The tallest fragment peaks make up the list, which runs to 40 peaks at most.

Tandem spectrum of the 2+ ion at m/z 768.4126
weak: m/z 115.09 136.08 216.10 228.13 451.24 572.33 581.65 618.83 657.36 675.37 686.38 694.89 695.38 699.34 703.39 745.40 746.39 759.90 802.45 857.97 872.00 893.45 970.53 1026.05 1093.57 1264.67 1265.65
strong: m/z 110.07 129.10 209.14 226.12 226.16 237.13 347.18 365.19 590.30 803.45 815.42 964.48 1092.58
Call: DSLKKAFSRQNIE
Estimated confidence: 90%
Modified residues: none; Theoretical neutral mass: 1534.8104 Da; Precursor mass error: +0.2 ppm; Matched intensity: 14%; Cleavages seen: 5 of 12; Protein match: Caveolae-associated protein 2 (CAVIN2, O95810); Protein positions: 240-252; Neutral mass: 1534.811 Da; Stretches of unproven order: D1-K4, S8-I12
Annotation: 746.39 is y6 | 893.45 is y7 | 964.48 is y8 | 1092.58 is y9 | 572.33 is b5 | 694.89 is b12 2+ | 686.38 is b12-NH3 2+ | 759.90 is precursor-NH3 2+
Probable second peptide in the scan: HVQPQPQPKPQVQLHVQSQT, charge 3, m/z 768.75; its peaks: 237.13 is b2 | 365.19 is b3 | 590.30 is b5 | 815.42 is b7 | 1264.67 is y11

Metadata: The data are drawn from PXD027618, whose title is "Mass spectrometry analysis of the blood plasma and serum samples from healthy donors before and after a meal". The sample material stems from Homo sapiens. Conditions of this sample: material: blood serum; clinical group: healthy; extract: endogenous peptides (below 10 kDa ultrafiltrate, C18 desalted). The experiment did not involve protease digestion of the sample. For these measurements the instrument was Q Exactive HF.